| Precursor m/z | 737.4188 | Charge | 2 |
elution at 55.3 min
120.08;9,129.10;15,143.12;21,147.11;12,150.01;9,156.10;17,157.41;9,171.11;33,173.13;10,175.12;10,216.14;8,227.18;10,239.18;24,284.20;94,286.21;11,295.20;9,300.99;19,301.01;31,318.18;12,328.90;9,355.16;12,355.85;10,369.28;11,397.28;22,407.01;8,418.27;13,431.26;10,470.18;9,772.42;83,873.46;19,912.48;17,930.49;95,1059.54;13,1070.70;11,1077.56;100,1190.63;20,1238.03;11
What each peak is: imm. F at 120.08; y1-H2O at 129.10; a2 at 143.12; y1 at 147.11; b2 at 171.11; internal IL at 227.18; b3 at 284.20; internal LFG at 318.18; internal PEQ at 355.16; a4 at 369.28; b4 at 397.28; y3 at 418.27; internal LLFG at 431.26; y6 at 772.42; y7 at 873.46; y8-H2O at 912.48; y8 at 930.49; y9-H2O at 1059.54; y9 at 1077.56; y10 at 1190.63
Ranked matches:
* GILLFGTPEQK(lac)AK	high
Mods: lactylation on K11
Chemical formula: C68H112N16O20
Theoretical neutral mass: 1472.8239 Da
Precursor mass error: -0.6 ppm
Cleavages seen: 8 of 12
Precursor neutral mass: 1472.823 Da

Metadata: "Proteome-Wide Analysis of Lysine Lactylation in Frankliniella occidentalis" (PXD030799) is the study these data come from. Sample: Frankliniella sp. BIOUG14947-G11. Digest: trypsin. The instrument was Q Exactive HF, and the fragmentation method was HCD.